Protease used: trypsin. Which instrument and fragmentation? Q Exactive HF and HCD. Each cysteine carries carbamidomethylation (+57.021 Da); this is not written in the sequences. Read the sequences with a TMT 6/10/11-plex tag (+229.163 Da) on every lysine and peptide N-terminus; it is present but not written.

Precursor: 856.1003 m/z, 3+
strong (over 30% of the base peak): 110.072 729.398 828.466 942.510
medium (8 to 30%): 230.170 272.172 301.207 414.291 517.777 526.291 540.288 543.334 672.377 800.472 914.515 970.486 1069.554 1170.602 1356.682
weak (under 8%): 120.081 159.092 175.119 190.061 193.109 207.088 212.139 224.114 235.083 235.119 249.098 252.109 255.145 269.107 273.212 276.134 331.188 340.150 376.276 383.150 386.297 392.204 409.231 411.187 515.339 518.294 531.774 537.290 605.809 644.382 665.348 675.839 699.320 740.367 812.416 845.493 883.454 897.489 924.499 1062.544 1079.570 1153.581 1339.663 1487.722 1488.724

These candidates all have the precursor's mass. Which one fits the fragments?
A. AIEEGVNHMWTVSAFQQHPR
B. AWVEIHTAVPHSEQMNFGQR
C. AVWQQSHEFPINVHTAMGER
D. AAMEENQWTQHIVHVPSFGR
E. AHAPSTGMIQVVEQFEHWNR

Option A: AIEEGVNHMWTVSAFQQHPR. In terms of matched b and y ions, the counts are 22 for A, 3 for B, 3 for C, 2 for D and 2 for E.

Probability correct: 99%
Interpreted peaks: 175.119 -> y(1) | 272.172 -> y(2) | 409.231 -> y(3) | 537.290 -> y(4) | 665.348 -> y(5) | 812.416 -> y(6) | 883.454 -> y(7) | 970.486 -> y(8) | 1069.554 -> y(9) | 1170.602 -> y(10) | 1356.682 -> y(11) | 1487.722 -> y(12) | 301.207 -> b(1) | 414.291 -> b(2) | 543.334 -> b(3) | 672.377 -> b(4) | 729.398 -> b(5) | 828.466 -> b(6) | 942.510 -> b(7) | 1079.570 -> b(8) | 540.288 -> b(8)++ | 605.809 -> b(9)++ | 255.145 -> y(2)-NH3 | 392.204 -> y(3)-NH3 | 1153.581 -> y(10)-NH3 | 1339.663 -> y(11)-NH3 | 924.499 -> b(7)-H2O | 1062.544 -> b(8)-NH3 | 531.774 -> b(8)-NH3++ | 740.367 -> b(11)-H2O++ | 273.212 -> a(1) | 386.297 -> a(2) | 515.339 -> a(3) | 644.382 -> a(4) | 800.472 -> a(6) | 914.515 -> a(7) | 224.114 -> int. NH-CO | 235.119 -> int. HP | 252.109 -> int. NH | 269.107 -> int. HM | 276.134 -> int. FQ | 383.150 -> int. NHM | 110.072 -> imm. H | 120.081 -> imm. F | 159.092 -> imm. W | 230.170 -> intact tag | 1488.724 -> y(12) 13C